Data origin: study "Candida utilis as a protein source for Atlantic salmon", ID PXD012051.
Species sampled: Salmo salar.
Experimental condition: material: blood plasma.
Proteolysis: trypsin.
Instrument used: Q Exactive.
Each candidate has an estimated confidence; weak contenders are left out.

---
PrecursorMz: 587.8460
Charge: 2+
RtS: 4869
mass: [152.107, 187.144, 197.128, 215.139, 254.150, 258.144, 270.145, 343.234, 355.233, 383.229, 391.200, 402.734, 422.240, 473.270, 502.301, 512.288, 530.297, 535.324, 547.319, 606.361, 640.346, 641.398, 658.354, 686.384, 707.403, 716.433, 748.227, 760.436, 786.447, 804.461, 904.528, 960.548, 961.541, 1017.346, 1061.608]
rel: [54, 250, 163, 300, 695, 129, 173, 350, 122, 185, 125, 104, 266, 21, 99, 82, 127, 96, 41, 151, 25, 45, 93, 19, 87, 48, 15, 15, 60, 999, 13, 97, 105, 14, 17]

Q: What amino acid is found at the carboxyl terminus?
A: Lysine, i.e. K.

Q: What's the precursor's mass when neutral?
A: By the relation M = (m/z − 1.00728) × 2, M is 1173.677 Da.

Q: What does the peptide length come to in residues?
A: 11 amino acid residues.

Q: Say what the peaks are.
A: 422.24: y3+, 535.32: y4+, 606.36: y5+, 707.40: y6+, 804.46: y7+, 402.73: y7++, 960.55: y9+, 1061.61: y10+, 215.14: b2+, 258.14: y2-NH3+, 786.45: y7-H2O+, 197.13: b2-H2O+, 254.15: b3-H2O+, 187.14: a2+, 270.15: PTA internal, 383.23: PTAL internal, 530.30: PTALF internal, 658.35: PTALFQ internal

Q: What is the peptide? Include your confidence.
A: LTGVPTALFQK, 0.99

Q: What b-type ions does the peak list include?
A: b2.